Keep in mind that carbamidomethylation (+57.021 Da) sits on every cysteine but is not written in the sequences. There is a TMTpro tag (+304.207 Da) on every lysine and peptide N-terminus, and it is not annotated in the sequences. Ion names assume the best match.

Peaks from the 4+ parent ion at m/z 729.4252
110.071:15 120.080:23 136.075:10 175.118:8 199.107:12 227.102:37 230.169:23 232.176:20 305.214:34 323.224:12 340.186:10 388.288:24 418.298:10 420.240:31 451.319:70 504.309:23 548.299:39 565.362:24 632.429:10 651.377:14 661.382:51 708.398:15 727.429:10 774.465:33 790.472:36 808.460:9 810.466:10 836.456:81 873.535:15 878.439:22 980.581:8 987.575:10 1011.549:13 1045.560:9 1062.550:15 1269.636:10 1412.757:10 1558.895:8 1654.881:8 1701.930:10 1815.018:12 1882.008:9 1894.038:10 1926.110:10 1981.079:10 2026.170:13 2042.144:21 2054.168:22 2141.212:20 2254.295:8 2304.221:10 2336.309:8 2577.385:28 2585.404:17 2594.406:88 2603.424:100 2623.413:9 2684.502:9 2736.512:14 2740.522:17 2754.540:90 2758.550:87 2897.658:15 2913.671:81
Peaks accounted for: y(1) 451.319; y(2) 565.362; y(4) 790.472; y(8) 1269.636; y(9) 1701.930; y(10) 1815.018; y(12) 2042.144; y(13) 2141.212; y(14) 2254.295; b(1) 420.240; b(2) 548.299; b(3) 661.382; b(4) 774.465; b(5) 873.535; b(6) 987.575; b(11) 1926.110; b(12) 2054.168; a(12) 2026.170; whole tag 305.214
Suggested sequence: DQLIVNLLKEEQAPQNK with a sodium ion in place of a proton (+21.982 Da); the site is not settled (confidence 90%)
Observed mass: 2913.672 Da

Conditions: Organism: Mus musculus. Experimental condition: material: chondrocytes; extract: total protein (unenriched); fraction: 11. Proteins were cut into peptides with trypsin. Measured on Orbitrap Fusion Lumos.